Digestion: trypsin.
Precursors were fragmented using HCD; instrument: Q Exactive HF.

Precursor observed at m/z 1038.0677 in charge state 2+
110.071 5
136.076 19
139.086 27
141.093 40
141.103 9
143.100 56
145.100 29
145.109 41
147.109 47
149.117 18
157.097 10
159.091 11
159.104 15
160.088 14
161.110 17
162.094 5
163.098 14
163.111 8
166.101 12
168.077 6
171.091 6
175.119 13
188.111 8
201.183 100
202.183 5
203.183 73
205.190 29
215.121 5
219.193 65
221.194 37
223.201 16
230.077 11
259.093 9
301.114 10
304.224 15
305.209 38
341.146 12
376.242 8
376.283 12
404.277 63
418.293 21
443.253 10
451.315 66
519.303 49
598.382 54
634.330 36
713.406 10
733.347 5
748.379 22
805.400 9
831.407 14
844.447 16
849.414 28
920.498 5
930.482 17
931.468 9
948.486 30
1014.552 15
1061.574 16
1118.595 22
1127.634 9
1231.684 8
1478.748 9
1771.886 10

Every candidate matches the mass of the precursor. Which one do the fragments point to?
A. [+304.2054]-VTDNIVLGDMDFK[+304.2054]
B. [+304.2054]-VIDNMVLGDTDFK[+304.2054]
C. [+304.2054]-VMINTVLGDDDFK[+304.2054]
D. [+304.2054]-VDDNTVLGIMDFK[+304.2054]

Selected: D, [+304.2054]-VDDNTVLGIMDFK[+304.2054]. Matches (b and y ions) = 6 for A, 4 for B, 4 for C and 15 for D.

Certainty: confident, 99%
Fragment annotation:
305.209	tag ion
376.283	a1
404.277	b1
451.315	y1
519.303	b2
598.382	y2
634.330	b3
713.406	y3
748.379	b4
831.407	b5-H2O
844.447	y4
849.414	b5
930.482	b6-H2O
931.468	b6-NH3
948.486	b6
1014.552	y6
1061.574	b7
1118.595	b8
1127.634	y7
1231.684	b9